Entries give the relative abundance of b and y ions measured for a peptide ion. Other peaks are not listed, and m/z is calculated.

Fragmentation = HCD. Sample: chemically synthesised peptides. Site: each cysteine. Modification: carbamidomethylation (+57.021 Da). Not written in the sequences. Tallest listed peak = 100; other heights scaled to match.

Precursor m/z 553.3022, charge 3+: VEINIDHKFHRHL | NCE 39
<peaks>
[132.102,9] [y1+]
[229.118,80] [b2+]
[269.161,38] [y2+]
[342.202,2] [b3+]
[419.246,9] [y6++]
[425.262,32] [y3+]
[456.245,6] [b4+]
[487.775,69] [y7++]
[545.289,35] [y8++]
[562.321,51] [y4+]
[569.329,5] [b5+]
[601.831,12] [y9++]
[658.852,49] [y10++]
[709.389,100] [y5+]
[715.394,31] [y11++]
[779.916,14] [y12++]
[837.484,51] [y6+]
[974.543,39] [y7+]
[1089.570,28] [y8+]
[1202.654,6] [y9+]
[1316.697,5] [y10+]
</peaks>

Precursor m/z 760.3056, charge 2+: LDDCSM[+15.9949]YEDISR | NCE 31
<peaks>
[175.119,29] [y1+]
[229.118,30] [b2+]
[262.151,50] [y2+]
[344.145,38] [b3+]
[375.235,41] [y3+]
[490.262,49] [y4+]
[504.176,13] [b4+]
[588.737,18] [y9++]
[619.305,45] [y5+]
[646.250,9] [y10++]
[782.368,100] [y6+]
[929.403,43] [y7+]
[1016.435,76] [y8+]
[1176.466,18] [y9+]
[1291.493,18] [y10+]
[1406.520,17] [y11+]
</peaks>

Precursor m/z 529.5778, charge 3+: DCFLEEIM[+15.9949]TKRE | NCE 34
<peaks>
[148.060,8] [y1+]
[267.156,2] [y4++]
[276.065,100] [b2+]
[304.162,15] [y2+]
[340.673,9] [y5++]
[397.215,22] [y6++]
[423.133,14] [b3+]
[432.257,7] [y3+]
[461.737,29] [y7++]
[526.258,65] [y8++]
[533.304,21] [y4+]
[536.217,1] [b4+]
[582.800,90] [y9++]
[656.334,70] [y10++]
[680.340,19] [y5+]
[736.350,1] [y11++]
[793.424,12] [y6+]
[922.466,13] [y7+]
[1051.509,16] [y8+]
[1164.593,1] [y9+]
</peaks>

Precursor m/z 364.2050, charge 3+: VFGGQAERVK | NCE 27
<peaks>
[147.113,9] [y1+]
[246.181,2] [y2+]
[247.144,7] [b2+]
[365.714,6] [y6++]
[394.225,21] [y7++]
[402.282,10] [y3+]
[422.735,100] [y8++]
[496.270,82] [y9++]
[531.325,18] [y4+]
[602.362,47] [y5+]
[730.421,8] [y6+]
[787.442,13] [y7+]
[844.464,21] [y8+]
</peaks>

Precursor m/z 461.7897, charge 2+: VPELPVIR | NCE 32
<peaks>
[175.119,9] [y1+]
[197.128,12] [b2+]
[242.666,5] [y4++]
[288.203,2] [y2+]
[299.208,2] [y5++]
[326.171,9] [b3+]
[387.271,3] [y3+]
[412.255,100] [y7++]
[439.255,3] [b4+]
[484.324,100] [y4+]
[536.308,1] [b5+]
[597.408,52] [y5+]
[726.451,46] [y6+]
[823.504,21] [y7+]
</peaks>

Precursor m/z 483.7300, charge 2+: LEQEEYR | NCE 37
<peaks>
[175.119,40] [y1+]
[243.134,23] [b2+]
[338.182,84] [y2+]
[371.193,2] [b3+]
[467.225,39] [y3+]
[596.267,46] [y4+]
[724.326,100] [y5+]
[853.369,58] [y6+]
</peaks>

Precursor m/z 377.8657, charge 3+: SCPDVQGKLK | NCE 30
<peaks>
[147.113,53] [y1+]
[248.070,78] [b2+]
[260.197,32] [y2+]
[336.724,4] [y6++]
[388.292,8] [y3+]
[394.237,8] [y7++]
[442.764,97] [y8++]
[445.313,64] [y4+]
[460.150,4] [b4+]
[493.242,3] [b9++]
[573.372,42] [y5+]
[672.440,68] [y6+]
[787.467,100] [y7+]
</peaks>

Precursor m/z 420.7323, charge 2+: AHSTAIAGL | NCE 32
<peaks>
[132.102,89] [y1+]
[189.123,100] [y2+]
[209.103,40] [b2+]
[260.160,11] [y3+]
[296.135,15] [b3+]
[397.183,15] [b4+]
[468.220,72] [b5+]
[581.304,49] [b6+]
[652.341,9] [b7+]
[709.363,11] [b8+]
</peaks>

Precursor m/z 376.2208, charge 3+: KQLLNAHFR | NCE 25
<peaks>
[175.119,22] [y1+]
[230.127,54] [y3++]
[257.161,8] [b2+]
[265.645,28] [y4++]
[299.190,4] [b5++]
[322.187,88] [y2+]
[322.667,38] [y5++]
[370.245,18] [b3+]
[379.209,52] [y6++]
[403.238,12] [b7++]
[435.751,100] [y7++]
[459.246,90] [y3+]
[483.329,16] [b4+]
[499.780,70] [y8++]
[530.283,54] [y4+]
[597.372,14] [b5+]
[644.326,82] [y5+]
[668.409,14] [b6+]
[757.410,46] [y6+]
[870.494,6] [y7+]
</peaks>

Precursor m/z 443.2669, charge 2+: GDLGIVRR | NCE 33
<peaks>
[173.056,3] [b2+]
[175.119,26] [y1+]
[272.190,2] [y4++]
[286.140,3] [b3+]
[300.701,7] [y5++]
[331.220,2] [y2+]
[343.161,5] [b4+]
[357.243,100] [y6++]
[414.756,3] [y7++]
[430.288,5] [y3+]
[456.245,2] [b5+]
[600.394,10] [y5+]
[711.415,5] [b7+]
</peaks>

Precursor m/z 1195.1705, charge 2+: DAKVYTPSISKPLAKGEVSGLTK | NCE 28
<peaks>
[315.166,22] [b3+]
[414.235,78] [b4+]
[418.266,22] [y4+]
[505.298,22] [y5+]
[577.298,56] [b5+]
[604.366,22] [y6+]
[678.346,100] [b6+]
[790.430,22] [y8+]
[856.501,22] [y17++]
[907.025,33] [y18++]
[918.525,11] [y9+]
[975.515,22] [b9+]
[988.557,56] [y19++]
[1038.091,44] [y20++]
[1071.594,56] [b21++]
[1102.138,22] [y21++]
[1122.118,67] [b22++]
[1137.657,78] [y22++]
[1190.642,33] [b11+]
[1199.699,67] [y12+]
[1414.826,11] [y14+]
</peaks>